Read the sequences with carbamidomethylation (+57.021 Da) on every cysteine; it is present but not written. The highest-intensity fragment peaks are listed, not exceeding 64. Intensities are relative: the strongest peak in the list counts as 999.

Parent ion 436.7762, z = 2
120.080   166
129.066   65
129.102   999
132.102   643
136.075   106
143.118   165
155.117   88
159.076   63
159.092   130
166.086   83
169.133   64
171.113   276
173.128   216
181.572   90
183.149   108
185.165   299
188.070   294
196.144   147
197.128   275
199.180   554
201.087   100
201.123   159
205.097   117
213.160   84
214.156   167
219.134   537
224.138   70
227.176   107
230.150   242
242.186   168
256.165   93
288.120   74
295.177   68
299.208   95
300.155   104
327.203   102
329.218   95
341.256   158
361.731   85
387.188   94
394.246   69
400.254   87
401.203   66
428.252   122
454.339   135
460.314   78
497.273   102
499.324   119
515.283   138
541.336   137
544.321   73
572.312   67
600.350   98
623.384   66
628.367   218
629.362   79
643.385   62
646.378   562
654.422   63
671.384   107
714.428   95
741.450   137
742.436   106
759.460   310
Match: ILKVAESL
Confidence: fair
Other possibilities: ILNSLISL, speculative; LKVIAESL, speculative
More than one sequence is compatible with the scan.
Precursor neutral mass: 871.538 Da
Peak annotations for the leading candidate: 132.102: y1+, 199.180: a2+, 201.123: y2-H2O+, 219.134: y2+, 227.176: b2+, 288.120: int. AES, 299.208: int. KVA, 300.155: int. VAE, 341.256: int. LKV, 387.188: int. VAES, 401.203: y4-H2O+, 428.252: int. KVAE, 454.339: b4+, 628.367: y6-H2O+, 646.378: y6+, 654.422: b6+, 741.450: b7+, 742.436: y7-NH3+, 759.460: y7+

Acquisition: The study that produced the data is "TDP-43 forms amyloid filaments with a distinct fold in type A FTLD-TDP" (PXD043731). Species: Homo sapiens. Enzyme: chymotrypsin. Instrument = Orbitrap Eclipse; fragmentation = HCD.